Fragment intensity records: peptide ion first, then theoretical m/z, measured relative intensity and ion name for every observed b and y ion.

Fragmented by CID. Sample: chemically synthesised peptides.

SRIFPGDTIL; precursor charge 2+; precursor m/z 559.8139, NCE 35
mz[494.267] = 100 [b9^2]
mz[504.293] = 21 [b4]
mz[615.335] = 21 [y6]
mz[874.442] = 17 [b8]
mz[437.725] = 11 [b8^2]
mz[875.487] = 7 [y8]
mz[987.526] = 6 [b9]
mz[773.394] = 2 [b7]
mz[245.186] = 2 [y2]
mz[762.403] = 2 [y7]
mz[357.224] = 1 [b3]
mz[346.234] = 1 [y3]
mz[244.140] = 1 [b2]
mz[601.346] = 1 [b5]
mz[518.282] = 1 [y5]
mz[387.201] = 1 [b7^2]
mz[461.261] = 1 [y4]
mz[658.367] = 1 [b6]
mz[516.298] = 1 [y9^2]
mz[1031.588] = 1 [y9]

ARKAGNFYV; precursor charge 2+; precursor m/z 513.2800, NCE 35
mz[454.741] = 100 [b8^2]
mz[745.410] = 33 [b7]
mz[281.150] = 22 [y2]
mz[598.342] = 14 [b6]
mz[373.209] = 9 [b7^2]
mz[427.278] = 7 [b4]
mz[356.240] = 7 [b3]
mz[228.146] = 5 [b2]
mz[599.282] = 4 [y5]
mz[484.299] = 4 [b5]
mz[908.474] = 4 [b8]
mz[798.414] = 4 [y7]
mz[428.218] = 3 [y3]
mz[299.675] = 2 [b6^2]
mz[477.761] = 1 [y8^2]
mz[670.320] = 1 [y6]
mz[954.516] = 1 [y8]
mz[214.142] = 1 [b4^2]

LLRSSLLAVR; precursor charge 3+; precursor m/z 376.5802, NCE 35
mz[345.224] = 100 [y3]
mz[458.309] = 51 [y4]
mz[670.425] = 45 [b6]
mz[392.258] = 32 [b7^2]
mz[229.658] = 26 [y4^2]
mz[335.716] = 25 [b6^2]
mz[274.187] = 22 [y2]
mz[557.341] = 14 [b5]
mz[451.283] = 12 [y8^2]
mz[427.777] = 10 [b8^2]
mz[383.277] = 9 [b3]
mz[507.825] = 8 [y9^2]
mz[173.116] = 5 [y3^2]
mz[175.119] = 4 [y1]
mz[286.200] = 4 [y5^2]
mz[783.509] = 4 [b7]
mz[279.174] = 3 [b5^2]
mz[227.175] = 3 [b2]
mz[571.393] = 2 [y5]
mz[470.309] = 2 [b4]
mz[477.311] = 1 [b9^2]
mz[329.716] = 1 [y6^2]
mz[137.597] = 1 [y2^2]
mz[854.546] = 1 [b8]
mz[192.142] = 1 [b3^2]
mz[658.425] = 1 [y6]

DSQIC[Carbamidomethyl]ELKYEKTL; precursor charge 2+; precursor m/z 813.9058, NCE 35
mz[748.359] = 100 [b12^2]
mz[1266.567] = 56 [b10]
mz[756.392] = 45 [y12^2]
mz[1183.603] = 33 [y9]
mz[781.445] = 23 [y6]
mz[846.366] = 21 [b7]
mz[1394.662] = 21 [b11]
mz[653.350] = 17 [y5]
mz[1137.525] = 17 [b9]
mz[894.529] = 14 [y7]
mz[1023.572] = 11 [y8]
mz[697.835] = 10 [b11^2]
mz[733.282] = 10 [b6]
mz[1296.687] = 10 [y10]
mz[361.245] = 9 [y3]
mz[331.125] = 9 [b3]
mz[444.209] = 8 [b4]
mz[712.876] = 7 [y11^2]
mz[974.461] = 5 [b8]
mz[648.847] = 5 [y10^2]
mz[490.287] = 5 [y4]
mz[604.240] = 4 [b5]
mz[592.305] = 2 [y9^2]
mz[633.787] = 2 [b10^2]
mz[569.266] = 2 [b9^2]
mz[233.150] = 1 [y2]
mz[512.290] = 1 [y8^2]
mz[487.734] = 1 [b8^2]
mz[1424.745] = 1 [y11]
mz[391.226] = 1 [y6^2]
mz[1511.777] = 1 [y12]
mz[1495.710] = 1 [b12]

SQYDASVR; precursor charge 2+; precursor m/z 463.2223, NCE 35
mz[710.347] = 100 [y6]
mz[216.098] = 38 [b2]
mz[547.283] = 21 [y5]
mz[379.161] = 9 [b3]
mz[432.257] = 7 [y4]
mz[361.219] = 5 [y3]
mz[494.188] = 3 [b4]
mz[565.225] = 3 [b5]
mz[419.706] = 2 [y7^2]
mz[274.145] = 2 [y5^2]
mz[274.187] = 2 [y2]
mz[355.677] = 1 [y6^2]
mz[175.119] = 1 [y1]
mz[652.257] = 1 [b6]
mz[751.326] = 1 [b7]
mz[838.405] = 1 [y7]

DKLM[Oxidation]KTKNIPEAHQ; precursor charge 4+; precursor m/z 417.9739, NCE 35
mz[291.138] = 100 [y5^2]
mz[544.810] = 88 [b9^2]
mz[581.268] = 68 [y5]
mz[508.273] = 67 [b13^3]
mz[389.216] = 40 [y10^3]
mz[363.543] = 39 [b9^3]
mz[484.215] = 24 [y4]
mz[475.922] = 22 [y12^3]
mz[488.268] = 15 [b8^2]
mz[519.272] = 13 [y9^2]
mz[504.249] = 12 [b4]
mz[438.908] = 11 [b11^3]
mz[395.894] = 10 [b10^3]
mz[693.376] = 10 [b12^2]
mz[404.701] = 10 [y7^2]
mz[583.320] = 7 [y10^2]
mz[431.247] = 7 [b7^2]
mz[147.076] = 6 [y1]
mz[468.749] = 5 [y8^2]
mz[284.135] = 5 [y2]
mz[244.129] = 4 [b2]
mz[438.227] = 4 [y11^3]
mz[462.587] = 4 [b12^3]
mz[316.675] = 3 [b5^2]
mz[346.517] = 3 [y9^3]
mz[325.848] = 3 [b8^3]
mz[694.352] = 2 [y6]
mz[632.344] = 2 [b5]
mz[657.858] = 2 [b11^2]
mz[656.838] = 2 [y11^2]
mz[347.680] = 2 [y6^2]
mz[252.628] = 2 [b4^2]
mz[733.391] = 1 [b6]
mz[861.486] = 1 [b7]
mz[211.453] = 1 [b5^3]
mz[245.135] = 1 [b6^3]
mz[593.337] = 1 [b10^2]
mz[242.611] = 1 [y4^2]
mz[312.835] = 1 [y8^3]
mz[808.395] = 1 [y7]
mz[179.110] = 1 [b3^2]
mz[761.906] = 1 [b13^2]
mz[178.090] = 1 [y3^2]
mz[1088.613] = 1 [b9]

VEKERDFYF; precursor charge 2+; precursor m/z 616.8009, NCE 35
mz[534.261] = 100 [b8^2]
mz[502.745] = 98 [y7^2]
mz[757.384] = 46 [b6]
mz[904.452] = 35 [b7]
mz[876.389] = 25 [y6]
mz[1004.484] = 24 [y7]
mz[567.267] = 22 [y8^2]
mz[476.218] = 21 [y3]
mz[329.150] = 19 [y2]
mz[1067.516] = 15 [b8]
mz[747.346] = 14 [y5]
mz[229.118] = 13 [b2]
mz[486.256] = 12 [b4]
mz[452.730] = 11 [b7^2]
mz[642.357] = 6 [b5]
mz[379.196] = 3 [b6^2]
mz[438.698] = 3 [y6^2]
mz[357.213] = 3 [b3]
mz[1133.526] = 2 [y8]
mz[591.245] = 2 [y4]
mz[374.177] = 1 [y5^2]

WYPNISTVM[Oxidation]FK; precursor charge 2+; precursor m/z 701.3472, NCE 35
mz[1052.544] = 100 [y9]
mz[526.776] = 85 [y9^2]
mz[350.150] = 16 [b2]
mz[728.365] = 15 [y6]
mz[674.330] = 8 [b5]
mz[841.449] = 4 [y7]
mz[441.217] = 4 [y3]
mz[955.492] = 4 [y8]
mz[608.308] = 3 [y10^2]
mz[641.333] = 3 [y5]
mz[961.478] = 2 [b8]
mz[540.285] = 2 [y4]
mz[761.362] = 1 [b6]
mz[862.409] = 1 [b7]
mz[294.181] = 1 [y2]
mz[1255.582] = 1 [b10]
mz[1108.513] = 1 [b9]
mz[1215.608] = 1 [y10]
mz[447.203] = 1 [b3]
mz[561.246] = 1 [b4]
mz[478.250] = 1 [y8^2]
mz[421.228] = 1 [y7^2]
mz[321.170] = 1 [y5^2]

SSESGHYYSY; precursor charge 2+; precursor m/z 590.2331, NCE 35
mz[911.353] = 100 [b8]
mz[998.385] = 81 [b9]
mz[269.113] = 58 [y2]
mz[182.081] = 25 [y1]
mz[876.352] = 23 [y7]
mz[499.696] = 21 [b9^2]
mz[503.201] = 15 [y8^2]
mz[1005.395] = 15 [y8]
mz[789.320] = 10 [y6]
mz[748.290] = 10 [b7]
mz[432.177] = 4 [y3]
mz[546.717] = 4 [y9^2]
mz[391.146] = 3 [b4]
mz[304.114] = 3 [b3]
mz[456.180] = 2 [b8^2]
mz[175.071] = 2 [b2]
mz[438.680] = 2 [y7^2]
mz[732.299] = 1 [y5]
mz[585.226] = 1 [b6]
mz[1092.427] = 1 [y9]
mz[595.240] = 1 [y4]
mz[293.117] = 1 [b6^2]
mz[448.167] = 1 [b5]
mz[366.653] = 1 [y5^2]

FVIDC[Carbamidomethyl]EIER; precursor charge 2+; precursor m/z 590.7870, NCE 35
mz[934.430] = 100 [y7]
mz[821.346] = 51 [y6]
mz[247.144] = 33 [b2]
mz[467.719] = 29 [y7^2]
mz[706.319] = 18 [y5]
mz[475.255] = 7 [b4]
mz[360.228] = 6 [b3]
mz[304.162] = 6 [y2]
mz[546.288] = 5 [y4]
mz[417.246] = 4 [y3]
mz[877.412] = 4 [b7]
mz[1006.455] = 4 [b8]
mz[764.328] = 3 [b6]
mz[517.253] = 3 [y8^2]
mz[1033.498] = 2 [y8]
mz[635.286] = 2 [b5]
mz[175.119] = 1 [y1]
mz[353.663] = 1 [y5^2]
mz[411.177] = 1 [y6^2]

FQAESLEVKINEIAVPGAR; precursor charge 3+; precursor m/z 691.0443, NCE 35
mz[898.499] = 100 [y17^2]
mz[676.330] = 48 [b6]
mz[570.336] = 31 [y6]
mz[812.462] = 29 [y8]
mz[798.459] = 27 [y15^2]
mz[862.981] = 26 [y16^2]
mz[400.230] = 25 [y4]
mz[751.398] = 22 [b13^2]
mz[754.943] = 20 [y14^2]
mz[786.917] = 19 [b14^2]
mz[962.529] = 16 [y18^2]
mz[630.335] = 15 [b11^2]
mz[499.299] = 15 [y5]
mz[805.373] = 15 [b7]
mz[584.346] = 15 [y11^2]
mz[683.420] = 15 [y7]
mz[913.488] = 12 [b17^2]
mz[276.134] = 10 [b2]
mz[573.314] = 9 [b10^2]
mz[836.451] = 9 [b15^2]
mz[884.978] = 8 [b16^2]
mz[926.505] = 8 [y9]
mz[563.246] = 8 [b5]
mz[476.214] = 6 [b4]
mz[520.298] = 5 [y10^2]
mz[698.401] = 4 [y13^2]
mz[1039.589] = 4 [y10]
mz[347.171] = 3 [b3]
mz[1032.536] = 3 [b9]
mz[1145.620] = 3 [b10]
mz[246.156] = 2 [y2]
mz[342.214] = 1 [y7^2]
mz[1167.684] = 1 [y11]
mz[1266.753] = 1 [y12]
mz[303.178] = 1 [y3]
mz[1671.895] = 1 [b15]
mz[250.153] = 1 [y5^2]
mz[1508.880] = 1 [y14]
mz[1259.663] = 1 [b11]
mz[1572.827] = 1 [b14]
mz[949.007] = 1 [b18^2]

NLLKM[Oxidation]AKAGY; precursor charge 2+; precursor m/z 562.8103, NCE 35
mz[449.247] = 100 [y8^2]
mz[784.402] = 79 [y7]
mz[656.307] = 67 [y6]
mz[897.486] = 60 [y8]
mz[341.218] = 59 [b3]
mz[443.763] = 54 [b8^2]
mz[505.789] = 33 [y9^2]
mz[815.481] = 32 [b7]
mz[228.134] = 30 [b2]
mz[182.081] = 27 [y1]
mz[509.272] = 22 [y5]
mz[687.386] = 17 [b6]
mz[310.140] = 17 [y3]
mz[438.235] = 15 [y4]
mz[943.539] = 12 [b9]
mz[239.103] = 11 [y2]
mz[886.518] = 10 [b8]
mz[392.705] = 8 [y7^2]
mz[408.244] = 5 [b7^2]
mz[616.349] = 4 [b5]
mz[469.313] = 4 [b4]
mz[328.657] = 3 [y6^2]
mz[344.197] = 3 [b6^2]
mz[1010.570] = 1 [y9]